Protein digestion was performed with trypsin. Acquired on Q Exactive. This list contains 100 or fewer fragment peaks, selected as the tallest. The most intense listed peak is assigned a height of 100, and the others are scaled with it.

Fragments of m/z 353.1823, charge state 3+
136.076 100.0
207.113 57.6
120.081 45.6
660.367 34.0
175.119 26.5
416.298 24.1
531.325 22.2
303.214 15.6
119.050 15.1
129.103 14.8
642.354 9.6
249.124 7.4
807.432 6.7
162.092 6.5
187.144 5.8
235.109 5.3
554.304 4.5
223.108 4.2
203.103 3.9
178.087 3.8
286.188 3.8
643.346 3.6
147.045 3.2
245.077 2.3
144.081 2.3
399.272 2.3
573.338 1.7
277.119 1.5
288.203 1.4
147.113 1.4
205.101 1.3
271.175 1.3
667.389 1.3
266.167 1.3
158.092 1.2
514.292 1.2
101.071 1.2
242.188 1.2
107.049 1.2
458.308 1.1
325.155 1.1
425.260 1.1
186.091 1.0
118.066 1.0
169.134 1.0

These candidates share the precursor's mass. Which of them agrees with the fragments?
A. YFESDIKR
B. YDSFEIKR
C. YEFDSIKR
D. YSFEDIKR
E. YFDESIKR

Choose D, YSFEDIKR. Tally of matched b and y ions: 5 for A, 3 for B, 3 for C, 7 for D and 3 for E.

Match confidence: 0.99
Fragment annotation:
136.076	imm(Y)
207.113	SF-CO internal
120.081	imm(F)
660.367	y5+
175.119	y1+
416.298	y3+
531.325	y4+
303.214	y2+
642.354	y5-H2O+
249.124	FE-CO internal
807.432	y6+
235.109	SF internal
223.108	a2+
286.188	y2-NH3+
643.346	y5-NH3+
245.077	ED internal
399.272	y3-NH3+
277.119	FE internal
266.167	y4++
158.092	y1-NH3+
242.188	IK internal